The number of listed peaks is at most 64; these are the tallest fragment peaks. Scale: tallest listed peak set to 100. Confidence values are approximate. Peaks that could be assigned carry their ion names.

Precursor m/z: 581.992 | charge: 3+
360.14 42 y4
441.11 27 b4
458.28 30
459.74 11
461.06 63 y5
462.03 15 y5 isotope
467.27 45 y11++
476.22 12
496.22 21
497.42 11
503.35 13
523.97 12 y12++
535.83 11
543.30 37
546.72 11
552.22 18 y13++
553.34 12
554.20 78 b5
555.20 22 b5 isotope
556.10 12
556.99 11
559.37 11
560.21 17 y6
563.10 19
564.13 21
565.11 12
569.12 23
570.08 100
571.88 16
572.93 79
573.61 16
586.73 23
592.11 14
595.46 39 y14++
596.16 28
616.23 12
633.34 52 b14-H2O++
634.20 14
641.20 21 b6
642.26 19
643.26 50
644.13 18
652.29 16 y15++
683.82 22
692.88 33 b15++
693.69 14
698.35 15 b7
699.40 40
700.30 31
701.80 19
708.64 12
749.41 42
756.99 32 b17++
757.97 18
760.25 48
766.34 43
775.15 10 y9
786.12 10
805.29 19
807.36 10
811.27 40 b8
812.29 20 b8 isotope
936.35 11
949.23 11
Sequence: IDVLISGIGTGGTVTGAGR
Confidence: 99%
Formula: C74H130N22O26
Calculated monoisotopic mass: 1742.9527 Da
Explained intensity: 38%
Bond coverage: 10 of 18
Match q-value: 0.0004
From protein: Cysteine synthase (KP509_03G091800, A0A8T2V619)
Protein positions: 264-282
Protein's organism: Ceratopteris richardii

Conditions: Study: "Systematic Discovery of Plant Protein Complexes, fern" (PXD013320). Organism of origin: Ceratopteris richardii. Recorded for this sample: run type: fraction series; material: frond extract; extract: native extract, size exclusion chromatography. The digesting enzyme was trypsin. Note that the instrument was Orbitrap Fusion. Low-resolution MS/MS; allow 0.5 m/z on fragment masses.